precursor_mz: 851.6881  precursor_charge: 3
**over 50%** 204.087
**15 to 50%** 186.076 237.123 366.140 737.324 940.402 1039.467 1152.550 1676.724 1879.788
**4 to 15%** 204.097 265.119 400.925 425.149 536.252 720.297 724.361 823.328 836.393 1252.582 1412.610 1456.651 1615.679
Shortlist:
* TYC[Carbamidomethyl]SSELVSNC[Carbamidomethyl]TQK with an N-glycan of about 876 Da, composition not settled (good, 90%)
Peak annotations: y4 at 536.25; y6 at 737.32; y7 at 836.39; y11 at 1252.58; y12 at 1412.61; b2 at 265.12; b3 at 425.15; b8 at 940.40; y6-NH3 at 720.30; b7-H2O at 823.33; a2 at 237.12; oxonium HexNAc-H2O at 186.08; oxonium HexNAc at 204.09; oxonium HexHexNAc at 366.14; Y0 at 1676.72; Y1 at 1879.79

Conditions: The sample was obtained from Rattus norvegicus. Experimental condition: method: nanoLC-MS/MS, data-dependent acquisition, label-free. For digestion, trypsin was used.